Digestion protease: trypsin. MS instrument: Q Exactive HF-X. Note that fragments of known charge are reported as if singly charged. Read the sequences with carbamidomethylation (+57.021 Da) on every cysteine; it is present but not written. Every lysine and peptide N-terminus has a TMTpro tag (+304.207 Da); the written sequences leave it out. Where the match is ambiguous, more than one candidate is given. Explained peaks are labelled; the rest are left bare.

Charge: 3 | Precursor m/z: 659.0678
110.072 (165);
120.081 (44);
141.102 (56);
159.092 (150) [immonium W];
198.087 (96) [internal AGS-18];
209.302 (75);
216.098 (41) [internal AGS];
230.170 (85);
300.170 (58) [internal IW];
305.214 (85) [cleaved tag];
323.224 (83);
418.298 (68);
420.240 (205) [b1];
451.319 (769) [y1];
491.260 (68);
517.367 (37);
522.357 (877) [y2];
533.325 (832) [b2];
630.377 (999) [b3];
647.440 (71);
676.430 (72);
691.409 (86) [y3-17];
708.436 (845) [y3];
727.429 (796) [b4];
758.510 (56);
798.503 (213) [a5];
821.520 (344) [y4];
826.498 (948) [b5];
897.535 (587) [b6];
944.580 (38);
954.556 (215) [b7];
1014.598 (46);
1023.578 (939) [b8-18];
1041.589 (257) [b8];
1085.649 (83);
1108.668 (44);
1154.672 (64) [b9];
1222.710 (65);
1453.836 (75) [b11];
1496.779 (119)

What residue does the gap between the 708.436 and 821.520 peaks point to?
Gap: 113.084 | Match: leucine or isoleucine (L/I) | Residue mass: 113.084

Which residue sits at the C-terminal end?
Residue: lysine (K).

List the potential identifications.
DLPPVAGSIIWAK
Est. probability: 99%
Could also be: none

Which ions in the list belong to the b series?
b1, b2, b3, b4, b5, b6, b7, b8, b9 and b11.

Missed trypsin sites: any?
No, none.

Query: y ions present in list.
y1, y2, y3 and y4.

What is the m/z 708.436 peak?
Identity of m/z 708.436: y3 - the last 3 residues (WAK), charge 1+.